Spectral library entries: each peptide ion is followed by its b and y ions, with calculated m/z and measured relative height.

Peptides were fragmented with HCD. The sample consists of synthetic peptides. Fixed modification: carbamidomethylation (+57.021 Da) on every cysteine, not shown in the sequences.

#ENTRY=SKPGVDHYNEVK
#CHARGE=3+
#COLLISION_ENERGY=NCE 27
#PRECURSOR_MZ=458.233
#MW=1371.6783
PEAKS
147.113 → 5 y1
216.134 → 13 b2
246.181 → 8 y2
395.198 → 2 y6^2+
489.267 → 2 y4
502.246 → 2 y8^2+
530.757 → 7 y9^2+
564.259 → 3 b10^2+
579.283 → 100 y10^2+
652.330 → 3 y5
789.389 → 4 y6
904.416 → 3 y7
1060.506 → 2 y9

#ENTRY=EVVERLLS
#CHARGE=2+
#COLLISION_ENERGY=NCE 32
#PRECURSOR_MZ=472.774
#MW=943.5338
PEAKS
106.050 → 14 y1
219.134 → 6 y2
229.118 → 15 b2
358.719 → 3 y6^2+
488.319 → 17 y4
613.330 → 6 b5
617.362 → 54 y5
716.430 → 100 y6
726.414 → 8 b6
815.499 → 4 y7
839.499 → 2 b7

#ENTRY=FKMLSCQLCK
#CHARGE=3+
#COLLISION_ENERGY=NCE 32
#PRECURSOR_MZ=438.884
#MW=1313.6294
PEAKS
147.113 → 40 y1
210.617 → 1 y3^2+
276.171 → 29 b2
304.167 → 6 b5^2+
307.143 → 100 y2
354.662 → 5 y5^2+
398.178 → 2 y6^2+
407.211 → 24 b3
420.228 → 56 y3
520.295 → 14 b4
548.286 → 22 y4
584.288 → 9 y9^2+
607.327 → 9 b5
708.317 → 15 y5
767.358 → 3 b6
795.349 → 16 y6
895.416 → 2 b7
908.433 → 6 y7
1039.473 → 3 y8

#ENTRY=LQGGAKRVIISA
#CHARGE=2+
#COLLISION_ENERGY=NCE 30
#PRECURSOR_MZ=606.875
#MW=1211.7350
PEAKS
177.087 → 16 y2
242.150 → 49 b2
290.171 → 9 y3
299.171 → 8 b3
462.293 → 40 b9^2+
486.303 → 34 y10^2+
518.835 → 52 b10^2+
550.333 → 45 y11^2+
562.351 → 12 b11^2+
786.520 → 7 y7
810.494 → 8 b8
914.578 → 11 y9
923.578 → 13 b9
971.600 → 100 y10
1036.663 → 5 b10
1099.658 → 5 y11

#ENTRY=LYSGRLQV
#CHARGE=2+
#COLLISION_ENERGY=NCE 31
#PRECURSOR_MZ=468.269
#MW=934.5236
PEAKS
118.086 → 1 y1
246.145 → 1 y2
277.155 → 5 b2
572.352 → 8 y5
577.309 → 2 b5
659.383 → 100 y6
818.452 → 1 b7
822.447 → 27 y7

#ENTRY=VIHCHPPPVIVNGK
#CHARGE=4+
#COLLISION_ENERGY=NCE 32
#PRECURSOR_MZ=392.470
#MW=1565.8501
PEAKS
147.113 → 24 y1
204.134 → 61 y2
209.126 → 5 y4^2+
213.160 → 9 b2
265.668 → 3 y5^2+
318.177 → 76 y3
324.158 → 8 b5^2+
350.219 → 16 b3
363.729 → 2 y7^2+
372.684 → 68 b6^2+
417.246 → 74 y4
421.211 → 100 b7^2+
469.737 → 22 b8^2+
510.249 → 8 b4
519.271 → 35 b9^2+
530.330 → 25 y5
647.308 → 70 b5
744.361 → 10 b6
841.414 → 3 b7
1037.535 → 15 b9